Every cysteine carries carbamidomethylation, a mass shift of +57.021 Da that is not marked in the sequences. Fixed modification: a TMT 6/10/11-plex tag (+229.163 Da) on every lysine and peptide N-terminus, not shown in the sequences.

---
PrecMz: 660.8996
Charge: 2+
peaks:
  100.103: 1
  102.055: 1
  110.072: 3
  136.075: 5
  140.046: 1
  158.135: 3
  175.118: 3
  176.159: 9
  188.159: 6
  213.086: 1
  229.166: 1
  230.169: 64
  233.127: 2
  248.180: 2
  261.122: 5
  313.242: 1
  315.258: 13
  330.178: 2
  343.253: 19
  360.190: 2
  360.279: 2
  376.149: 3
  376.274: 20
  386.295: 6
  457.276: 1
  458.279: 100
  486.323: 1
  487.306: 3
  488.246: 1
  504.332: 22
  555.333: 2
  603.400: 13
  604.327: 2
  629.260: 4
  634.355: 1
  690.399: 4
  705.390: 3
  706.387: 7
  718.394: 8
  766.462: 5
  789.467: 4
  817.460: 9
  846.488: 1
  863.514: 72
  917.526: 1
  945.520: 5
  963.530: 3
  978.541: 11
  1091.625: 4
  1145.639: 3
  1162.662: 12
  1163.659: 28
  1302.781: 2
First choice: LDPYVQK (high, 99%)
Mods: only the fixed ones
Molecular formula: C56[13C]8H103N11[15N]2O16
Theoretical neutral mass: 1319.7855 Da
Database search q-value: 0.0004
Measured neutral mass: 1319.785 Da
Stretches of unproven order: none
What each peak is: 136.075: immonium Y | 213.086: internal DP | 230.169: whole tag | 233.127: internal PY-CO | 261.122: internal PY | 315.258: a1 | 343.253: b1 | 360.190: internal PYV | 376.149: internal DPY | 376.274: y1 | 458.279: b2 | 486.323: y2-H2O | 487.306: y2-NH3 | 488.246: internal PYVQ | 504.332: y2 | 555.333: b3 | 603.400: y3 | 690.399: a4 | 718.394: b4 | 766.462: y4 | 789.467: a5 | 817.460: b5 | 846.488: y5-NH3 | 863.514: y5 | 917.526: a6 | 945.520: b6 | 978.541: y6

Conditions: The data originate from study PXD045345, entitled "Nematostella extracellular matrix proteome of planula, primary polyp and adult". The material is from Nematostella vectensis. The peptides result from digestion with trypsin. Acquisition was done on Q Exactive.